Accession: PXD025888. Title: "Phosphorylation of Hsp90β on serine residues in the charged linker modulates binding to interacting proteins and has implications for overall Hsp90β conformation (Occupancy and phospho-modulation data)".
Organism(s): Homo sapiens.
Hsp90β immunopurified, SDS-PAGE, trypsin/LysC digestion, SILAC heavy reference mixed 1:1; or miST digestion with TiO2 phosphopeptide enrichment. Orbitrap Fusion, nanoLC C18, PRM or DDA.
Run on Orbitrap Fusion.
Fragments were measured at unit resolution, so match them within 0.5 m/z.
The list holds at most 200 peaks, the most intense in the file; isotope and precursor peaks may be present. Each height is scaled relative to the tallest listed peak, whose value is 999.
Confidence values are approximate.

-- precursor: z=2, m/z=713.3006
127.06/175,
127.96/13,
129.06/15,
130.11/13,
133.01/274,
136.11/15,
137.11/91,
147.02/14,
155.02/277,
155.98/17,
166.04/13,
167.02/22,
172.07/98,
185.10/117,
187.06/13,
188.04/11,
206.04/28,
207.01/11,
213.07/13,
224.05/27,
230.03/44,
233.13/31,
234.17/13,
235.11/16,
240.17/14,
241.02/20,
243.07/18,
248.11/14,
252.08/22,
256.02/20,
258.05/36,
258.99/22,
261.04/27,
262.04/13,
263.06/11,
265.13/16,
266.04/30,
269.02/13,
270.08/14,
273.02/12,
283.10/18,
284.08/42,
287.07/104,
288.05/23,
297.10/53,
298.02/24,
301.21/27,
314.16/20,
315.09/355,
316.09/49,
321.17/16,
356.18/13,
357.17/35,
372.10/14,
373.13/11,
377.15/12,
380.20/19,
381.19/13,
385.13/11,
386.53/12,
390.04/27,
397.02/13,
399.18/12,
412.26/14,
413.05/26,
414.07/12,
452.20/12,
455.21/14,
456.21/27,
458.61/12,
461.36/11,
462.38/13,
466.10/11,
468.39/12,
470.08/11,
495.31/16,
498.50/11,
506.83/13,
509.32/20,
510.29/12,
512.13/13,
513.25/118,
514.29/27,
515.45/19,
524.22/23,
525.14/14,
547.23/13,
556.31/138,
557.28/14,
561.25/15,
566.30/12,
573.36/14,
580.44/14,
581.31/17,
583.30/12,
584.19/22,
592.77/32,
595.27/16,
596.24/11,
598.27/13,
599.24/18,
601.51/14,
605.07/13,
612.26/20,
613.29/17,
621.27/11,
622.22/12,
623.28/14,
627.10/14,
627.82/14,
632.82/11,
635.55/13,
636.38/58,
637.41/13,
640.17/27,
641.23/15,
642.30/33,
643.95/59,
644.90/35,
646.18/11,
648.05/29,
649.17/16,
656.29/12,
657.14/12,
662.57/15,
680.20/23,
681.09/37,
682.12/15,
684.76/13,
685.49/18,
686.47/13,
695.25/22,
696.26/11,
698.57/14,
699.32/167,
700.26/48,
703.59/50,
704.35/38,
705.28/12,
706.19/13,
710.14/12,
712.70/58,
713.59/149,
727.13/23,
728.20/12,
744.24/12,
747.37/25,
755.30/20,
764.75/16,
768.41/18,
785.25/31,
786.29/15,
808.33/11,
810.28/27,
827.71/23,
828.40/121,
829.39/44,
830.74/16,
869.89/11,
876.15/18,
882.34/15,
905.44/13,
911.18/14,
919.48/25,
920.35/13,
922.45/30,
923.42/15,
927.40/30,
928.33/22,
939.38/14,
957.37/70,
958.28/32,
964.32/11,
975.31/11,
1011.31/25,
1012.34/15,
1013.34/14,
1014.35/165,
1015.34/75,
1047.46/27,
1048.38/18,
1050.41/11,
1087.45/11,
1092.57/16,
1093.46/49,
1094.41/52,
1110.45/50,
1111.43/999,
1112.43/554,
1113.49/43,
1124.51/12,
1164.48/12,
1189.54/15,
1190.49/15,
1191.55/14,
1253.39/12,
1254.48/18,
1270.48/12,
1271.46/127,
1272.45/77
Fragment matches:
185.10: y1
357.17: y3
456.21: y4
513.25: y5
642.30: y6
699.32: y7
828.40: y8
957.37: y9
1014.35: y10
1111.43: y11
556.31: y11++
1271.46: y12
636.38: y12++
155.02: b2
315.09: b3
167.02: y1-H2O
810.28: y8-H2O
1093.46: y11-H2O
1094.41: y11-NH3
137.11: b2-H2O
297.10: b3-H2O
127.06: a2
287.07: a3
514.29: y5 isotope
700.26: y7 isotope
829.39: y8 isotope
958.28: y9 isotope
1015.34: y10 isotope
1112.43: y11 isotope
1272.45: y12 isotope
Assignment: GPC[+57.0215]PGEEGEGVGDR[+10.0083], probability 99%
Calculated mass: 1424.5866 Da | Explained intensity: 54%